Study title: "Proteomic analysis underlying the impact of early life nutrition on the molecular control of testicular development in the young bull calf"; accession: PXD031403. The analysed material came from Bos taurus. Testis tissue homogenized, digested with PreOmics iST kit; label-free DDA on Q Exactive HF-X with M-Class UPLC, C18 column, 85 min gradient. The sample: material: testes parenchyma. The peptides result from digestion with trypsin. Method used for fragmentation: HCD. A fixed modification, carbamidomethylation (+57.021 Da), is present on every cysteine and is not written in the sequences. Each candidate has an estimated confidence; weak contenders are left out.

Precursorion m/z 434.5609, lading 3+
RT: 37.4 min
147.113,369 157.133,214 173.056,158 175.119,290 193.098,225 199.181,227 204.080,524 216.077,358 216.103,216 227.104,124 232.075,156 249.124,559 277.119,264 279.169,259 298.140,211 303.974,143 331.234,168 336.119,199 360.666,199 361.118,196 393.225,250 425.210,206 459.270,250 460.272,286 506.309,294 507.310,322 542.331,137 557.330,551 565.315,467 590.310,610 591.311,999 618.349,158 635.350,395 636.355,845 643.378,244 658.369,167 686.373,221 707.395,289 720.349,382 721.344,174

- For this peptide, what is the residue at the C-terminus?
  Lysine [K].

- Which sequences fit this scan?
  GDSDRLTPEALK
Posterior probability: 0.99
Could also be: none in contention

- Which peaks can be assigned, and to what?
  147.113,y1+
173.056,b2+
279.169,y5++
331.234,y3+
460.272,y4+
557.330,y5+
565.315,y10++
Probably mixed in: CAEIFAR (2+), giving y1+ 175.119, b2+ 232.075, b3+ 361.118, y3+ 393.225, y4+ 506.309, y5+ 635.350